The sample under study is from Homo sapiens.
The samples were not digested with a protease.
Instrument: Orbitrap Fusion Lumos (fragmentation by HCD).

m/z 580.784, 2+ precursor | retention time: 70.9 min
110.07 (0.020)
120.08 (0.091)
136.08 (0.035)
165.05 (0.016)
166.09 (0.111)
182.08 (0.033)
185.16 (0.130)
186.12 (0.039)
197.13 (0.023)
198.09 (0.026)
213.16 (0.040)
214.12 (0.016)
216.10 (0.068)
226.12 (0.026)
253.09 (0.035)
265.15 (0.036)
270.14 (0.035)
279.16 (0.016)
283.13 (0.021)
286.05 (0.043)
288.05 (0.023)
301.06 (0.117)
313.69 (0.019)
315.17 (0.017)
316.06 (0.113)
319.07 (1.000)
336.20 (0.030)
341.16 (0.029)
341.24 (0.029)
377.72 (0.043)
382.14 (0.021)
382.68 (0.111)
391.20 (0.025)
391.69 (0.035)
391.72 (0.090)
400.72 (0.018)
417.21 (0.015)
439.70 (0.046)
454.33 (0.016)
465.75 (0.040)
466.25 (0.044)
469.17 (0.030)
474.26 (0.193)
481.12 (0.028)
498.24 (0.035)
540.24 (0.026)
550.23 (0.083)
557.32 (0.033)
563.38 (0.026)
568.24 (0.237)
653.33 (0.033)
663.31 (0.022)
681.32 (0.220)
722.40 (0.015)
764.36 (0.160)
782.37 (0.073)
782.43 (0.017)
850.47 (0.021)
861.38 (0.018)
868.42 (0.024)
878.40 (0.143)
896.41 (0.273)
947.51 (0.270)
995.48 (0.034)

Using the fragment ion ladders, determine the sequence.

Precursor: m/z 580.784; charge: 2+; neutral mass: 1159.553 Da.

b ladder from the N-terminus, baseline proton = 1.007:
b2 253.09: +252.08 = tentatively D + H, order unknown
b3 382.14: +129.05 = E
b4 469.17: +87.03 = S
b5 568.24: +99.07 = V
b6 681.32: +113.08 = L/I
b7 782.37: +101.05 = T
b8 896.41: +114.04 = N
b9 995.48: +99.07 = V
From the final b ion to the whole peptide (MH+ minus water): 147.07 = F

These singly charged ions give only part of the sequence: (252.08 Da)ESVLTNVF. Each L may be isoleucine.

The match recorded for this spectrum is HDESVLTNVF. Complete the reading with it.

Gap 252.08 -> HD (252.086)
The peptide's calculated mass is 1159.551 Da.

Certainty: confident
Annotated peaks: y1 166.09, y2 265.15, b2 253.09, b3 382.14, b4 469.17, b5 568.24, b6 681.32, b6++ 341.16, b7 782.37, b7++ 391.69, b8 896.41, b9 995.48, b9++ 498.24, b5-H2O 550.23, b6-H2O 663.31, b7-H2O 764.36, b7-H2O++ 382.68, b8-H2O 878.40, b8-H2O++ 439.70, a5 540.24, a6 653.33, a8 868.42, internal TNV 315.17, imm H 110.07, imm F 120.08